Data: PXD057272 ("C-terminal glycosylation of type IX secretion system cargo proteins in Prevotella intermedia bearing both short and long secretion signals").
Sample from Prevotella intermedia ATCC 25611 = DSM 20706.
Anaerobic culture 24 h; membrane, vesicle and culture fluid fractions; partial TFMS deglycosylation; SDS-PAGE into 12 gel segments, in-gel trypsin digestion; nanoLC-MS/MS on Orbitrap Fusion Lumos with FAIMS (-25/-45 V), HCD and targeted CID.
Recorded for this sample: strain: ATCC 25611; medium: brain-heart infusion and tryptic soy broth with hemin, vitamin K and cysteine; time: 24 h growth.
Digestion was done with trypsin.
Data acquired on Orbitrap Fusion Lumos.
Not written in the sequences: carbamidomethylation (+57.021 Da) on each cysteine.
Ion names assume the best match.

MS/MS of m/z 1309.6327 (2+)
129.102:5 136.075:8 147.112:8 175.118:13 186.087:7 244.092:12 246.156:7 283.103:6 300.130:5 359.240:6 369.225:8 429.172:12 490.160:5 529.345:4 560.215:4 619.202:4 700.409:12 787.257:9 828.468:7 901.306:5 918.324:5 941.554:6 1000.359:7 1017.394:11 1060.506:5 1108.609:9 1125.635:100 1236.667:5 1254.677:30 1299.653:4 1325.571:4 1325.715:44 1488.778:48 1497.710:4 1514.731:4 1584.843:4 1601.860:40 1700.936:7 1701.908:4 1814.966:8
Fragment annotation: y1 +R (175.118); y2 +A (246.156); y3 +I (359.240); y5 +AV (529.345); y7 +GN (700.409); y8 +Q (828.468); y9 +L (941.554); y11 +PS (1125.635); y12 +E (1254.677); y13 +A (1325.715); y14 +Y (1488.778); y15 +L (1601.860); y16 +V (1700.936); y17 +N (1814.966); b2 +NA (186.087); b3 +N (300.130); b4 +E (429.172); b5 +M (560.215); b8 +DEN (918.324); b9 +V (1017.394); y11-NH3 (1108.609); y12-H2O (1236.667); y15-NH3 (1584.843); b3-NH3 (283.103); b7-NH3 (787.257); b8-NH3 (901.306); b9-NH3 (1000.359); NE internal (244.092); NEMD internal (490.160); imm Y (136.075)
Call: NANEMDENVLYAEPSLQGNAVIAR
Posterior probability: 0.99
Alternative assignments: none
Modifications: none | Error: +2.5 ppm | Share of listed intensity explained: 90% | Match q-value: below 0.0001 | Neutral mass: 2617.251 Da